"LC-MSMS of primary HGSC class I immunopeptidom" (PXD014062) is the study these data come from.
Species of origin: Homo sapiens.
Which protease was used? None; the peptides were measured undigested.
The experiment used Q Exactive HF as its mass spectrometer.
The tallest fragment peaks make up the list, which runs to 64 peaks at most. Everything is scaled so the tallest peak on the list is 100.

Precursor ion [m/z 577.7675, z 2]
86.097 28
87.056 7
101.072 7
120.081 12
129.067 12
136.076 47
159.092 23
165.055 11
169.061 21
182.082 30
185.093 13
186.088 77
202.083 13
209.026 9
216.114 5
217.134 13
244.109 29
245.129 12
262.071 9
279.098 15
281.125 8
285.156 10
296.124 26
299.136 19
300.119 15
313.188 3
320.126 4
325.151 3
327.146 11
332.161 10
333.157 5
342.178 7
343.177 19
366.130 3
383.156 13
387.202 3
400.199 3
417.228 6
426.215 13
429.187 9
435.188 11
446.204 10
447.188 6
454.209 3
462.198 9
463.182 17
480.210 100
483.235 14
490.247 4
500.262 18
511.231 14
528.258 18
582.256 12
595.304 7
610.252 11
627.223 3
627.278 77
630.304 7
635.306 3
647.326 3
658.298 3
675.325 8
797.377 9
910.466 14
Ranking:
* GQVGWFPSNY [0.99]
Chemical formula: C55H71N13O15 | Calculated mass: 1153.5193 Da | Precursor error: +1.0 ppm | Explained intensity: 76% | Bond coverage: 8 of 9 | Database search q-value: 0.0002 | Protein's organism: Homo sapiens | Observed mass: 1153.520 Da
Fragment assignments:
| m/z | ion |
|---|---|
| 87.06 | imm N |
| 101.07 | imm Q |
| 120.08 | imm F |
| 136.08 | imm Y |
| 159.09 | imm W |
| 169.06 | b2-NH3 |
| 182.08 | y1 |
| 185.09 | int. PS |
| 186.09 | b2 |
| 202.08 | int. SN |
| 216.11 | int. GW-CO |
| 217.13 | int. FP-CO |
| 244.11 | int. GW |
| 245.13 | int. FP |
| 279.10 | y2-NH3 |
| 281.13 | int. PSN-H2O |
| 285.16 | b3 |
| 296.12 | y2 |
| 299.14 | int. PSN |
| 325.15 | b4-NH3 |
| 332.16 | int. FPS |
| 342.18 | b4 |
| 343.18 | int. VGW |
| 366.13 | y3-NH3 |
| 383.16 | y3 |
| 446.20 | int. FPSN |
| 462.20 | y4-H2O |
| 463.18 | y4-NH3 |
| 480.21 | y4 |
| 490.25 | int. VGWF |
| 500.26 | a5 |
| 511.23 | b5-NH3 |
| 528.26 | b5 |
| 610.25 | y5-NH3 |
| 627.28 | y5 |
| 658.30 | b6-NH3 |
| 675.33 | b6 |